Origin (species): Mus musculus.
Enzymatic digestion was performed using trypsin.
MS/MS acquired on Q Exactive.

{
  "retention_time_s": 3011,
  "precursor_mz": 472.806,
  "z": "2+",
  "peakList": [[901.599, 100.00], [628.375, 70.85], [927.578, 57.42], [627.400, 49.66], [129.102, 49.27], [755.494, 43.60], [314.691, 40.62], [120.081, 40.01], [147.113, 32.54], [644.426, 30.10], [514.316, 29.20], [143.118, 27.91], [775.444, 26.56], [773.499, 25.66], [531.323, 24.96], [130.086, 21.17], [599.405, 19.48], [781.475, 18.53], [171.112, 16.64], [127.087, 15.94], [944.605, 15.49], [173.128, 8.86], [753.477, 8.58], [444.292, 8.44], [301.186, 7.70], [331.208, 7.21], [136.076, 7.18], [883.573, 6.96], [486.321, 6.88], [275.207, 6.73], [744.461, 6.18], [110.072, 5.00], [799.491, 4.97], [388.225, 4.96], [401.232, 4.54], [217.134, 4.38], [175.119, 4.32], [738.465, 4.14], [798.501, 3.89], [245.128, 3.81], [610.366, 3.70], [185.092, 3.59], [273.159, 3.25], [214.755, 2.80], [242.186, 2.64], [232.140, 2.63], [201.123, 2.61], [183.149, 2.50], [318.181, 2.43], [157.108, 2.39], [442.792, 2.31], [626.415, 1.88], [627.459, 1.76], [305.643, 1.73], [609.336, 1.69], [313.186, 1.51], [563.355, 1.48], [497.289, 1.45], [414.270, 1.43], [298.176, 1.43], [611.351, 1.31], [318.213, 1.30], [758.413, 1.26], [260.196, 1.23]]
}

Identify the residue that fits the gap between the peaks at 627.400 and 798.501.
The gap equals 171.101 and corresponds to lysine (K) with carbamylation, which has a residue mass of 171.101.

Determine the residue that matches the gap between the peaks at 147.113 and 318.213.
Here the gap is 171.100, a match for lysine (K) with carbamylation with its residue mass of 171.101.

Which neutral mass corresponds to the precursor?
In daltons, 943.597, from (m/z − 1.00728) × 2.

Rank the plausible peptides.
RMLILK(+43.01)K, 90%

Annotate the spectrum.
627.400 (b5), 129.102 (y1-H2O), 147.113 (y1), 514.316 (b4), 130.086 (y1-NH3), 599.405 (a5), 781.475 (b6-NH3), 944.605 (precursor), 301.186 (y2-NH3), 486.321 (a4), 401.232 (b3), 798.501 (b6), 497.289 (b4-NH3), 414.270 (y3-NH3), 318.213 (y2)